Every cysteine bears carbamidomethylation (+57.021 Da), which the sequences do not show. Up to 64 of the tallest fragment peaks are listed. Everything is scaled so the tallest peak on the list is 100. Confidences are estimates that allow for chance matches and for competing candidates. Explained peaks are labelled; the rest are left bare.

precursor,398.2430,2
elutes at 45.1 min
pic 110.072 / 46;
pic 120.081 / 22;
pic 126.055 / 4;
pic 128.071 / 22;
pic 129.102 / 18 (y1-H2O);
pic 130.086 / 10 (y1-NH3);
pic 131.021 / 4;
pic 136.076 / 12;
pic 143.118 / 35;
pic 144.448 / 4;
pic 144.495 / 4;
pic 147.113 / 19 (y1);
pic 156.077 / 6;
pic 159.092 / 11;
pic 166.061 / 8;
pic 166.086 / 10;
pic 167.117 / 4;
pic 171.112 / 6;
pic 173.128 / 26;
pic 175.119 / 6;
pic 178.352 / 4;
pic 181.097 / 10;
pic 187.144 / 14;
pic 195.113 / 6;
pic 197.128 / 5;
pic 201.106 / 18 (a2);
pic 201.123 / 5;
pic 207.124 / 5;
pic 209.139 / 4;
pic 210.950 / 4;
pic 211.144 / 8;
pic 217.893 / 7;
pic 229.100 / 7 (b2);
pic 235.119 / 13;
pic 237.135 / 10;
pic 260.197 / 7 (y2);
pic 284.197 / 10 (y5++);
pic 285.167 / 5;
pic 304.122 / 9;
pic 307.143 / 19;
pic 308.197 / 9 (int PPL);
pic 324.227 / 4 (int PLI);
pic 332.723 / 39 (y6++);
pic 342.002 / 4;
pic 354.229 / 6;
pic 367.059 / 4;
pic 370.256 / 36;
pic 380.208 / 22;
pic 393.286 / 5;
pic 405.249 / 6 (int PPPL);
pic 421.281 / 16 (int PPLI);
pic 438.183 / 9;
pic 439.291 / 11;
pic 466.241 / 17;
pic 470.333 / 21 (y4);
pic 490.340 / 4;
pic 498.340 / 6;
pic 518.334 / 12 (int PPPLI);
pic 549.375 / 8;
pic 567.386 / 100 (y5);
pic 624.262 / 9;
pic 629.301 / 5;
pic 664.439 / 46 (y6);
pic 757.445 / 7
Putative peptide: MPPPLIK (confident, 98%)
PTMs: none; Theoretical neutral mass: 794.4724 Da; Mass error: -1.2 ppm; Matched intensity: 40%; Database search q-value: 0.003; Protein match: fumarate hydratase (A0A0F7SL77); Species: Phaffia rhodozyma; Residues the ladder does not order: P4-L5

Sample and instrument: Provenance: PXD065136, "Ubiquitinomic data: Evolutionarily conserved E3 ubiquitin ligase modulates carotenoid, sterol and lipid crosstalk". The biological material was derived from Phaffia rhodozyma. Experimental condition: strain: CBS 6938; material: cells; time: 12 h culture; extract: K-ε-GG ubiquitin remnant peptide enrichment. The peptides result from digestion with trypsin. Acquired on Q Exactive HF-X with HCD.